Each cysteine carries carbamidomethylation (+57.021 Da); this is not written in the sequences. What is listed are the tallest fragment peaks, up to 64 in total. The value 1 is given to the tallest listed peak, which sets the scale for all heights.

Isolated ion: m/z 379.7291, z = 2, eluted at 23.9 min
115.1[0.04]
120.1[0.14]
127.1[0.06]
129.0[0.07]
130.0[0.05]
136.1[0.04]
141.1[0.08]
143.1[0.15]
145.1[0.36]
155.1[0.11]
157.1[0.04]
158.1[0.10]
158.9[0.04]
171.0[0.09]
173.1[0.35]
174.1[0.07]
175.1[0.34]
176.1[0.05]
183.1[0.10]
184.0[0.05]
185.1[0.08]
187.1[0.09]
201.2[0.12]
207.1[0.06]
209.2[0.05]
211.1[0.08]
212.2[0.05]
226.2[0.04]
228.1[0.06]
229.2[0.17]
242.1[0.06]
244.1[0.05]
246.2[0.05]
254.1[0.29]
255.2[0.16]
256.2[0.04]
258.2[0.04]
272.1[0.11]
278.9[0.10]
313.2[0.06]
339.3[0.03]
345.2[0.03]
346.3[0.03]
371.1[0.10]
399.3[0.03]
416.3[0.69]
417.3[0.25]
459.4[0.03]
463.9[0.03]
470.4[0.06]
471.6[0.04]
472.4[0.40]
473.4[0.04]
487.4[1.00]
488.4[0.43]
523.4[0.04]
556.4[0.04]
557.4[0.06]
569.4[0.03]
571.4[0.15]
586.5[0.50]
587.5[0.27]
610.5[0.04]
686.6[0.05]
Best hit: ATVAGLAR (confidence 99%)
Chemical formula: C32H59N11O10
Calculated monoisotopic mass: 757.4446 Da
Precursor error: -1.3 ppm
Explained intensity: 58%
Cleavages seen: 5 of 7
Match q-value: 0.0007
Protein's organism: Methylorubrum extorquens
Order not fixed by the main ion series: A1-T2, G5-L6
Fragment annotation: 175.1 is y1, 246.2 is y2, 416.3 is y4, 487.4 is y5, 586.5 is y6, 173.1 is b2, 272.1 is b3, 158.1 is y1-NH3, 229.2 is y2-NH3, 399.3 is y4-NH3, 470.4 is y5-NH3, 569.4 is y6-NH3, 155.1 is b2-H2O, 254.1 is b3-H2O, 145.1 is a2, 556.4 is a7, 417.3 is y4 M+1, 488.4 is y5 M+1

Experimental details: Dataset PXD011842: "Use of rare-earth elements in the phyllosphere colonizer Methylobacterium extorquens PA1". Source species: Methylorubrum extorquens PA1. Conditions of this sample: strain: PA1; material: bacterial cells. Proteolysis was carried out with trypsin. Acquisition: HCD on Orbitrap Fusion. Low-resolution MS/MS; allow 0.5 m/z on fragment masses.